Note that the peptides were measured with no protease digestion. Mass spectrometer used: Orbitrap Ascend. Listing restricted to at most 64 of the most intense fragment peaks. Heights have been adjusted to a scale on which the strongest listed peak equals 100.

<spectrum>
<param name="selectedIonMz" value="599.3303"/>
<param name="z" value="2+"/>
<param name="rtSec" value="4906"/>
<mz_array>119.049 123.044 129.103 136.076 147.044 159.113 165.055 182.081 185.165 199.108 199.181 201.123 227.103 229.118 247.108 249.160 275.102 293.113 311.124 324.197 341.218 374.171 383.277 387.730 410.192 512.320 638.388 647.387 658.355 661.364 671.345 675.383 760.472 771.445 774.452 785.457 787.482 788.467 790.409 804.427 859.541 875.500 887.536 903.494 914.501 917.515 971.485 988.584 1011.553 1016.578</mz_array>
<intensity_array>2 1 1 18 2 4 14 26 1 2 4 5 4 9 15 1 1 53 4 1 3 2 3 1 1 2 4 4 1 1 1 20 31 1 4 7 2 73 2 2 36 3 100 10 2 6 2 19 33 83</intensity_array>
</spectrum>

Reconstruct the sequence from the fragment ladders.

Precursor neutral mass is 1196.646 Da (m/z 599.3303, charge state 2+).

y fragments, read from the C-terminus, starting with one water and one proton (19.018):
y1 182.081: +163.063 = Y
y2 311.124: +129.043 = E
y3 410.192: +99.068 = V
y ion 971.485: +561.293 = a gap, left open
Between the last y ion and the whole peptide (MH+): 226.17 = maybe L/I + L/I

b series read N-terminus first; origin at a proton (1.007):
b ion 383.277: +382.270 = a gap, left open
b ion 512.320: +129.043 = E
b ion 675.383: +163.063 = Y
b ion 788.467: +113.084 = L/I
b ion 887.536: +99.069 = V
b ion 1016.578: +129.042 = E
Last b -> MH+ - H2O (whole peptide): 163.06 = Y

b 383.277 plus y 971.485 differs from the neutral mass plus two protons by 156.10 = R

What the steps support is {226.17}REYLVEY; they leave the rest open. Mass does not tell L from I, so L stands for either.

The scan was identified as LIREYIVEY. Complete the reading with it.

226.17: LI, 226.168 by calculation
Whole peptide: calculated 1196.644 Da, measured 1196.646.

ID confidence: 99%
Peak identities: Imm-Y 136.076, y1 182.081, a2 199.181, internal VE-CO 201.123, internal VE 229.118, y2-H2O 293.113, y2 311.124, b3 383.277, y3 410.192, b4 512.320, a5 647.387, b5-NH3 658.355, b5 675.383, a6 760.472, b6-NH3 771.445, b6 788.467, a7 859.541, b7 887.536, y7 971.485, a8 988.584, b8 1016.578